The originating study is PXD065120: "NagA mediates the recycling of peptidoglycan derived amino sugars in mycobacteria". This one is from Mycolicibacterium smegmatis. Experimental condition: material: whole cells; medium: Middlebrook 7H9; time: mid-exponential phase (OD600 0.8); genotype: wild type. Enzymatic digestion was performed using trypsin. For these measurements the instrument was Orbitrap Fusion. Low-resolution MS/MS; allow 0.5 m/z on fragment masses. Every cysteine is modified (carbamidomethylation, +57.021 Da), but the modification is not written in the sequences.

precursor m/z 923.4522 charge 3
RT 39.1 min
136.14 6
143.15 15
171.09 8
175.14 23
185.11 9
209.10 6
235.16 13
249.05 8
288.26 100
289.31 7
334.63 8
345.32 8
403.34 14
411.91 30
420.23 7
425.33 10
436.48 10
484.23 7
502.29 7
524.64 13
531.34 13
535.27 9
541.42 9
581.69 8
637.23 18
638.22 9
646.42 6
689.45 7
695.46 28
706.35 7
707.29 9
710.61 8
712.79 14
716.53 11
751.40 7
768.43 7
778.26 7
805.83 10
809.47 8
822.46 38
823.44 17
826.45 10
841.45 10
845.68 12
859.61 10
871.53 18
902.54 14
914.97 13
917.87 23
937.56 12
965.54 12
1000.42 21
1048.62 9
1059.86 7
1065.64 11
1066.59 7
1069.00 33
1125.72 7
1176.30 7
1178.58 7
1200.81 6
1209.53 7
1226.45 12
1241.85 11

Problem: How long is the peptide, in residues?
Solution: Number of residues: 24.

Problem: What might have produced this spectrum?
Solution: GLM(+15.99)TTIHAYTQDQNLQDGPHKDLR (firm, 99%)

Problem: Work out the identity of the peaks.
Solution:
m/z 136.14: imm(Y)
m/z 143.15: a2+
m/z 171.09: b2+
m/z 175.14: y1+
m/z 288.26: y2+
m/z 403.34: y3+
m/z 411.91: y7++
m/z 502.29: b5-H2O+
m/z 531.34: y4+
m/z 712.79: y18+++
m/z 768.43: y13++
m/z 822.46: y7+
m/z 841.45: b8+
m/z 917.87: parent-H2O+++
m/z 937.56: y8+
m/z 1000.42: y17++
m/z 1048.62: y9-NH3+
m/z 1065.64: y9+
m/z 1066.59: y9+ 13C
m/z 1069.00: y18++
m/z 1178.58: y10+
m/z 1226.45: y21++

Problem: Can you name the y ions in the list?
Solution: y1, y2, y3, y4, y7, y8, y9, y10, y13, y17, y18 and y21.

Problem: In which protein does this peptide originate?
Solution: Glyceraldehyde-3-phosphate dehydrogenase (gapA, A0QWW2), residues 180 to 203.

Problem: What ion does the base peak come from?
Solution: The signal at m/z 288.26 is annotated y2+: the last 2 residues (LR), charge 1+.

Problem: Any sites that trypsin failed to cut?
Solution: The missed-cleavage count is 1, with no cut after K21.